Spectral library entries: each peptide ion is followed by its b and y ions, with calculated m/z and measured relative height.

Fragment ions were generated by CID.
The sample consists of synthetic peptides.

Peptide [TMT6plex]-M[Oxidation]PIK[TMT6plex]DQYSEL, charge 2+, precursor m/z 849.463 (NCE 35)
1321.720/100% "y9"
530.317/94% "b5(2+)"
783.916/73% "b9(2+)"
675.878/42% "b7(2+)"
719.394/34% "b8(2+)"
377.206/31% "b1"
1059.627/27% "b5"
594.347/23% "b6(2+)"
639.298/21% "y5"
661.364/21% "y9(2+)"
1111.583/15% "y7"
587.342/7% "b3"
474.258/6% "b2"
754.325/3% "y6"
944.600/3% "b4"
1224.667/3% "y8"
1187.686/1% "b6"

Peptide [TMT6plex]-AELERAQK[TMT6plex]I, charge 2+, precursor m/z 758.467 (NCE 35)
692.919/100% "b8(2+)"
672.377/71% "b4"
543.334/38% "b3"
844.557/31% "y5"
688.456/27% "y4"
430.250/25% "b2"
422.782/17% "y5(2+)"
1086.683/17% "y7"
828.478/16% "b5"
489.360/14% "y2"
1027.573/13% "b7"
617.418/10% "y3"
301.207/9% "b1"
1215.726/9% "y8"
973.599/7% "y6"
487.303/6% "y6(2+)"
899.515/5% "b6"
514.290/4% "b7(2+)"
608.367/4% "y8(2+)"
414.742/2% "b5(2+)"

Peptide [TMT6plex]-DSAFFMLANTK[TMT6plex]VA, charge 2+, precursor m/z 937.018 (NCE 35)
842.960/100% "b11(2+)"
892.495/91% "b12(2+)"
797.403/50% "b5"
832.509/38% "y6"
650.335/30% "b4"
1041.528/30% "b7"
1076.634/27% "y8"
761.472/26% "y5"
1223.702/25% "y9"
1112.565/19% "b8"
345.197/17% "b1"
503.266/17% "b3"
1528.839/15% "y12"
1370.770/14% "y10"
945.593/13% "y7"
546.381/11% "y3"
432.229/10% "b2"
647.429/10% "y4"
1226.608/10% "b9"
764.923/8% "y12(2+)"
1327.655/7% "b10"
1441.807/6% "y11"
612.355/3% "y9(2+)"
416.758/2% "y6(2+)"
473.300/2% "y7(2+)"
685.889/2% "y10(2+)"
721.407/2% "y11(2+)"

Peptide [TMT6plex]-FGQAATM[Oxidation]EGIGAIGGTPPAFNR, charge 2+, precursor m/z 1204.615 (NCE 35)
701.373/100% "y6"
916.464/62% "y9"
1157.606/50% "y12"
1327.712/50% "y14"
1707.857/50% "b16"
1492.767/38% "b13"
562.319/25% "b3"
633.356/25% "b4"
704.393/25% "b5"
859.442/25% "y8"
1029.548/25% "y10"
1081.519/25% "b8"
1251.624/25% "b10"
1379.683/25% "b12"
1456.754/25% "y15"
802.421/12% "y7"
805.441/12% "b6"
1100.585/12% "y11"
1549.788/12% "b14"

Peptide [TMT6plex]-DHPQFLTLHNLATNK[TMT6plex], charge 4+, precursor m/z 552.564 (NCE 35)
478.256/100% "b10(3+)"
515.951/84% "b11(3+)"
482.256/66% "b2"
539.630/65% "b12(3+)"
576.000/59% "y13(3+)"
591.366/47% "y3"
662.403/34% "y4"
543.649/28% "y12(3+)"
570.340/22% "y8(2+)"
490.319/19% "y2"
750.940/16% "y11(2+)"
440.242/12% "b9(3+)"
659.859/12% "b9(2+)"
354.187/10% "b4(2+)"
376.276/8% "y1"
573.312/7% "b13(3+)"
775.488/7% "y5"
427.722/6% "b5(2+)"
611.327/6% "b14(3+)"
677.406/5% "y10(2+)"
345.197/4% "b1"
484.264/4% "b6(2+)"
534.787/4% "b7(2+)"
620.864/4% "y9(2+)"
716.880/4% "b10(2+)"
773.422/4% "b11(2+)"
808.941/4% "b12(2+)"
296.187/2% "y3(2+)"
445.269/2% "y6(2+)"
500.963/2% "y11(3+)"
579.309/2% "b3"
889.530/2% "y6"
414.245/1% "y9(3+)"
513.798/1% "y7(2+)"
621.686/1% "y14(3+)"
814.970/1% "y12(2+)"

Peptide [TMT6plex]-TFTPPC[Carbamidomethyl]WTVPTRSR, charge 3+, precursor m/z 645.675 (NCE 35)
579.334/100% "b3"
616.353/95% "y5"
678.846/41% "y11(2+)"
933.470/40% "b6"
880.953/38% "b13(2+)"
802.904/26% "y13(2+)"
715.421/22% "y6"
478.286/21% "b2"
816.469/17% "y7"
581.793/16% "y9(2+)"
630.319/16% "y10(2+)"
837.437/16% "b12(2+)"
308.680/14% "y5(2+)"
501.778/14% "y8(2+)"
729.370/14% "y12(2+)"
331.218/12% "b1"
358.214/10% "y6(2+)"
408.738/7% "y7(2+)"
1002.548/7% "y8"
262.151/5% "y2"
519.300/5% "y4"
773.440/5% "b5"
1119.549/5% "b7"
1220.597/5% "b8"
1319.666/5% "b9"
1162.579/3% "y9"
1259.631/2% "y10"

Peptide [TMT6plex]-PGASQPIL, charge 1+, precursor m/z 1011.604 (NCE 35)
670.372/100% "b5"
880.509/53% "b7"
542.314/18% "b4"
455.282/11% "b3"
767.425/8% "b6"
384.244/5% "b2"

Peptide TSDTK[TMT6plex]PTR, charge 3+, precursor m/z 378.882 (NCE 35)
473.780/100% "y6(2+)"
517.296/16% "y7(2+)"
189.087/13% "b2"
416.266/13% "y5(2+)"
365.742/7% "y4(2+)"
304.114/6% "b3"
405.162/2% "b4"
175.119/1% "y1"

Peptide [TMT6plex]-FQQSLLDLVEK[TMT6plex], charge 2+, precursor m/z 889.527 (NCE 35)
1061.583/100% "b7"
717.471/98% "y4"
505.318/48% "y2"
1273.756/34% "y9"
833.472/33% "b5"
946.556/30% "b6"
832.498/29% "y5"
1402.778/27% "b10"
376.276/26% "y1"
945.582/26% "y6"
1145.698/26% "y8"
1174.667/22% "b8"
633.356/20% "b3"
720.388/20% "b4"
604.387/19% "y3"
377.239/15% "b1"
1058.666/14% "y7"
1401.815/14% "y10"

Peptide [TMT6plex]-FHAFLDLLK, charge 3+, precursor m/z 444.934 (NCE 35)
480.761/100% "b6(2+)"
257.652/58% "b2(2+)"
514.298/47% "b2"
537.303/47% "b7(2+)"
601.392/45% "y5"
366.705/35% "b4(2+)"
748.460/34% "y6"
423.247/30% "b5(2+)"
293.171/27% "b3(2+)"
373.281/25% "y3"
585.335/19% "b3"
819.497/13% "y7"
377.239/12% "b1"
488.308/12% "y4"
410.252/10% "y7(2+)"
593.845/8% "b8(2+)"
147.113/7% "y1"
374.734/6% "y6(2+)"
732.403/3% "b4"
260.197/2% "y2"
1073.598/1% "b7"